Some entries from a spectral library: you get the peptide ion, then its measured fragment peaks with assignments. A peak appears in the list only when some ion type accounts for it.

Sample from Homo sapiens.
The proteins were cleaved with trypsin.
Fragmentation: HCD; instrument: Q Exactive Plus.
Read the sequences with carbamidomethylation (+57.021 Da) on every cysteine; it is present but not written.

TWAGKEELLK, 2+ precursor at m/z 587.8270
[102.06,0.205] "immonium E"
[129.10,0.748] "y1-H2O"
[130.09,0.334] "y1-NH3"
[147.11,0.557] "y1"
[159.09,0.118] "immonium W"
[260.14,1.000] "a2"
[260.20,0.212] "y2"
[288.13,0.575] "b2"
[372.17,0.097] "internal EEL"
[373.28,0.106] "y3"
[444.26,0.104] "y8²⁺"
[502.32,0.110] "y4"
[537.30,0.138] "y9²⁺"
[816.48,0.359] "y7"
[887.52,1.000] "y8"
[915.46,0.076] "b8"
Assignment confidence: 0.99

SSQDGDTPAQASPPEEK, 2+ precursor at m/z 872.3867
[101.07,0.186] "immonium Q"
[129.10,0.082] "y1-H2O"
[130.09,0.029] "y1-NH3"
[147.11,0.051] "y1"
[157.06,0.030] "b2-H2O"
[175.07,0.029] "b2"
[195.11,0.017] "internal PP"
[216.10,0.025] "internal SQ"
[244.09,0.083] "internal QD"
[258.15,0.033] "y2-H2O"
[274.10,0.028] "internal GDT"
[276.15,0.046] "y2"
[285.12,0.037] "b3-H2O"
[288.08,0.018] "internal DGD"
[297.15,0.070] "internal PAQ"
[324.15,0.027] "internal PPE"
[331.12,0.030] "internal SQD"
[368.19,0.040] "internal PAQA"
[387.19,0.021] "y3-H2O"
[389.13,0.028] "internal DGDT"
[398.20,0.018] "internal TPAQ"
[416.14,0.032] "internal QDGD"
[418.16,0.049] "b4"
[453.20,0.061] "internal PPEE"
[455.22,0.047] "internal PAQAS"
[502.25,0.124] "y4"
[572.19,0.048] "b6-H2O"
[581.29,0.084] "y5-H2O"
[590.21,0.026] "b6"
[599.30,1.000] "y5"
[668.32,0.022] "y6-H2O"
[673.24,0.062] "b7-H2O"
[686.33,0.246] "y6"
[691.25,0.046] "b7"
[757.37,0.137] "y7"
[776.35,0.022] "y15-H2O²⁺"
[776.85,0.025] "y15-NH3²⁺"
[868.40,0.039] "y8-NH3"
[885.43,0.052] "y8"
[1053.52,0.399] "y10"
[1154.56,0.101] "y11"
Assignment confidence: 0.99